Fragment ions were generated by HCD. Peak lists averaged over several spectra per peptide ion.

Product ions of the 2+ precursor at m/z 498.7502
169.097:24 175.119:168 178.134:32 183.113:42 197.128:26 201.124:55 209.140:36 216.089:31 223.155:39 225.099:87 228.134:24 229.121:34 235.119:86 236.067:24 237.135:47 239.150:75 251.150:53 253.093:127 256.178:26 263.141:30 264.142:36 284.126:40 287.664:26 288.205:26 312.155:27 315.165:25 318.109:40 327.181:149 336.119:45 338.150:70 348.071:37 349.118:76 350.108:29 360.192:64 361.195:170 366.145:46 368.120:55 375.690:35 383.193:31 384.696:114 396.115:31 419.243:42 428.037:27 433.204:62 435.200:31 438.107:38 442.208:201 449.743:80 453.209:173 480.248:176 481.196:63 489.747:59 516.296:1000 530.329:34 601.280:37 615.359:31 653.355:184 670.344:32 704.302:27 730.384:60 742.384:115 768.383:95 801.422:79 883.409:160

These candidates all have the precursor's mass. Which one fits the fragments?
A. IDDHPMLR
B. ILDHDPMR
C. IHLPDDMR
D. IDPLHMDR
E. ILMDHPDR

Candidate A: IDDHPMLR. Per candidate, the matched b and y ions number 11 for A, 3 for B, 4 for C, 6 for D and 3 for E.

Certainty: 0.99
Fragment assignments: {"y4": 516.30, "y7²⁺": 442.21, "y5": 653.36, "y1": 175.12, "y7": 883.41, "y5²⁺": 327.18, "int. DH": 253.09, "y6²⁺": 384.70, "y6": 768.38, "int. DH-CO": 225.10, "int. HP": 235.12, "y7-H2O²⁺": 433.20, "parent-H2O²⁺": 489.75, "int. DDH": 368.12, "a2": 201.12, "y3": 419.24, "y6-H2O²⁺": 375.69, "b2": 229.12, "y2": 288.21}